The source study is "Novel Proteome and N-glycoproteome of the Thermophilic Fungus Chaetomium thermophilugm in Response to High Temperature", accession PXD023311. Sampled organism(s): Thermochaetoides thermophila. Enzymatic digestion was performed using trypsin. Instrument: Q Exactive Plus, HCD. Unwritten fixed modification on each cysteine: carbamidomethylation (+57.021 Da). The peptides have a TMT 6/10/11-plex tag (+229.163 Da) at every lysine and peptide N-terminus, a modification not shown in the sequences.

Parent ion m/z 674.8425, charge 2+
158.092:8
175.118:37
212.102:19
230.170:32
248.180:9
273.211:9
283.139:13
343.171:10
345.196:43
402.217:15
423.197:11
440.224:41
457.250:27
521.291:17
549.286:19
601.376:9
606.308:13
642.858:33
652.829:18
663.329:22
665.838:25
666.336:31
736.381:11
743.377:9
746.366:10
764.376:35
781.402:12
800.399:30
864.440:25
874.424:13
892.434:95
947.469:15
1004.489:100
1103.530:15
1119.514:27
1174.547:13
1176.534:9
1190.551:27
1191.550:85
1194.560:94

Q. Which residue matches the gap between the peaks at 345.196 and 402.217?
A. The residue mass of glycine (G) is 57.021, which matches the gap of 57.021.

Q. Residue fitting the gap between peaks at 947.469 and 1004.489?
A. The gap comes to 57.020. The residue that fits is glycine (G), residue mass 57.021.

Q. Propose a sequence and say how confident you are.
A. DGFGGTQPNAR
Match probability: 0.99

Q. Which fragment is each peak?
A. 158.092 y1-NH3, 175.118 y1, 212.102 int(PN), 230.170 tag ion, 283.139 int(PNA), 343.171 y3-NH3, 345.196 b1, 402.217 b2, 440.224 y4-NH3, 457.250 y4, 521.291 a3, 549.286 b3, 606.308 b4, 663.329 b5, 665.838 precursor-H2O²⁺, 666.336 precursor-H2O²⁺ iso1, 736.381 a6, 743.377 y7, 746.366 b6-H2O, 764.376 b6, 800.399 y8, 864.440 a7, 874.424 b7-H2O, 892.434 b7, 947.469 y9, 1004.489 y10, 1103.530 b9